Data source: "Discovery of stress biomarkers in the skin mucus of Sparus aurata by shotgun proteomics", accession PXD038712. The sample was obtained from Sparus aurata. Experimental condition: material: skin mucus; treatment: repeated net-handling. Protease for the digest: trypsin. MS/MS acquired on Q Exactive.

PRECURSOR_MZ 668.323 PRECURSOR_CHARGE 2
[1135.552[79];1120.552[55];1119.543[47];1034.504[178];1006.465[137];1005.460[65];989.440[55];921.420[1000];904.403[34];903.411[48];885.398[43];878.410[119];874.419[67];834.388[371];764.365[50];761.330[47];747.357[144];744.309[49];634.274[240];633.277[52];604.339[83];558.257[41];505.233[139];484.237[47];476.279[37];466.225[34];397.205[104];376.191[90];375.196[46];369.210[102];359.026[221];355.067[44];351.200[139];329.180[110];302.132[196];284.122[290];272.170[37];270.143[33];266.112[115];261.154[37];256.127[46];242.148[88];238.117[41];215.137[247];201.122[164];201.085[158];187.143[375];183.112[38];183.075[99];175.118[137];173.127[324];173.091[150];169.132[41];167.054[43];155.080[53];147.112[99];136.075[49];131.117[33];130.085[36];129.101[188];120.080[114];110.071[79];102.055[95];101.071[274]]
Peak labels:
175.118 → y1 +R
376.191 → y3 +SN
505.233 → y4 +E
634.274 → y5 +E
747.357 → y6 +L
834.388 → y7 +S
921.420 → y8 +S
1034.504 → y9 +I
1135.552 → y10 +T
201.085 → b2 +EA
302.132 → b3 +T
903.411 → y8-H2O
183.075 → b2-H2O
284.122 → b3-H2O
397.205 → b4-H2O
484.237 → b5-H2O
102.055 → a1
173.091 → a2
173.127 → internal-IS-CO
183.112 → internal-IS-H2O
187.143 → internal-TI-CO
201.122 → internal-IS
215.137 → internal-TI
Call: EATISSLEESNR
Match confidence: firm
Also possible: nothing close
Formula: C53H90N16O24
Theoretical neutral mass: 1334.6314 Da
Cleavages seen: 9 of 11
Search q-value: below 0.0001
Neutral mass: 1334.631 Da
Residues the ladder does not order: E1-A2, S10-N11